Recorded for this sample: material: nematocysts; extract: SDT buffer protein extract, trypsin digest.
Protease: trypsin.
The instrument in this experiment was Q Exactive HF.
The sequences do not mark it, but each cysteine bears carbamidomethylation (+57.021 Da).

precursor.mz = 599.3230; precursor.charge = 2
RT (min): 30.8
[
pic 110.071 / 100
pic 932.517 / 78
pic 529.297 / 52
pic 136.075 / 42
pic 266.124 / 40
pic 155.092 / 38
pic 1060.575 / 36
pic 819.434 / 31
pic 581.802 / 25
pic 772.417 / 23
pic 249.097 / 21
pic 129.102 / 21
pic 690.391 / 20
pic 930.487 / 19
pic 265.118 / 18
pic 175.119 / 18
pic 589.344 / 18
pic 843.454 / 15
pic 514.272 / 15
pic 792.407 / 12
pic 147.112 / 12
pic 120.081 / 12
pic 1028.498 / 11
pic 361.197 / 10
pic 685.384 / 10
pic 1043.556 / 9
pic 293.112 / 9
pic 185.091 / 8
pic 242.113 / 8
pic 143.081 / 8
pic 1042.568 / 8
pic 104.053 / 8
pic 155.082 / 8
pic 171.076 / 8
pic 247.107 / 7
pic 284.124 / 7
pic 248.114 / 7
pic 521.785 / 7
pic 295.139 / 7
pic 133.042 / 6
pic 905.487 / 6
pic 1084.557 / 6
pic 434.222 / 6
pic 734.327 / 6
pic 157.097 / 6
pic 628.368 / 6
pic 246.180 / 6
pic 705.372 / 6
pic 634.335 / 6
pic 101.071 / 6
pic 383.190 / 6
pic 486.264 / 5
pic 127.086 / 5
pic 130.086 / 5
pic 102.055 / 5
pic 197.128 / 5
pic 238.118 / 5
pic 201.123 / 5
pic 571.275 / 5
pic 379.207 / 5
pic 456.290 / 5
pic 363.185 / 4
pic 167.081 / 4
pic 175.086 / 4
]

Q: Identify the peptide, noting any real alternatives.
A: HQLETPFVAR
Probability correct: 99%
Could also be: none close

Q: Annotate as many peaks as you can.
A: 175.12 -> y1; 589.34 -> y5; 690.39 -> y6; 819.43 -> y7; 932.52 -> y8; 1060.58 -> y9; 266.12 -> b2; 379.21 -> b3; 1042.57 -> y9-H2O; 1043.56 -> y9-NH3; 521.79 -> y9-H2O(2+); 248.11 -> b2-H2O; 249.10 -> b2-NH3; 361.20 -> b3-H2O; 101.07 -> imm(Q); 102.06 -> imm(E); 110.07 -> imm(H); 120.08 -> imm(F)
Apparently also in the isolation window: EYLSATVASEK (2+), giving 147.11 -> y1; 293.11 -> b2; 363.19 -> y3; 434.22 -> y4; 634.34 -> y6; 705.37 -> y7; 792.41 -> y8; 905.49 -> y9